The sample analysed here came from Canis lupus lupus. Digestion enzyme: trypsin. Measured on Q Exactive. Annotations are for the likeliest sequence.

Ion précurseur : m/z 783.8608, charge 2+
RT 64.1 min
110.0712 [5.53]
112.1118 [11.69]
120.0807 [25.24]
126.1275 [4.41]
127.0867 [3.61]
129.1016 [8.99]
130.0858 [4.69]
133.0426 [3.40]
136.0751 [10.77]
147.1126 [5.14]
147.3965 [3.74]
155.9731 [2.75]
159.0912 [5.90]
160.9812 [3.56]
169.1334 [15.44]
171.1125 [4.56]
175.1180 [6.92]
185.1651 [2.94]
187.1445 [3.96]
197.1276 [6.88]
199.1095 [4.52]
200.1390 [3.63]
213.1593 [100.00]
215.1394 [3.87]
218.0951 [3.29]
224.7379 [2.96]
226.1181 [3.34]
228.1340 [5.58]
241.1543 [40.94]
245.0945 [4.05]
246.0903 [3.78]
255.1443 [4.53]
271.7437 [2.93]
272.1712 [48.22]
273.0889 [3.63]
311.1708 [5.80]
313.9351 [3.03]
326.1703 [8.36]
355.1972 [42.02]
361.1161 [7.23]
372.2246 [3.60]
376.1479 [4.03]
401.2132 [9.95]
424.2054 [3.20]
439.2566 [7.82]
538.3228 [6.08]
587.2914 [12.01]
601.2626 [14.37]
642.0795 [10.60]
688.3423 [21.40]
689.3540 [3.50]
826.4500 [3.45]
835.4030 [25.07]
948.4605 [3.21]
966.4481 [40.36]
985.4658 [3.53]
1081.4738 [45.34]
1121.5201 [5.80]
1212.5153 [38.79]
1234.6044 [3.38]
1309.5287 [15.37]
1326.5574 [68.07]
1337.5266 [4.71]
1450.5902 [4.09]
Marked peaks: 120.08 [Imm-F], 159.09 [Imm-W], 175.12 [y1], 200.14 [internal-LN-CO], 213.16 [a2], 218.10 [internal-NM-CO], 228.13 [internal-LN], 241.15 [b2], 246.09 [internal-NM], 255.14 [y2-NH3], 272.17 [y2], 355.20 [b3], 361.12 [internal-NMD], 401.21 [y3], 587.29 [y4], 601.26 [b5], 688.34 [y5], 835.40 [y6], 966.45 [y7], 1081.47 [y8], 1212.52 [y9], 1309.53 [y10-NH3], 1326.56 [y10]
Top hit: (+26)-TLNMDMFTWEPR
Confidence: moderate
Runners-up: -
Measured neutral mass: 1565.707 Da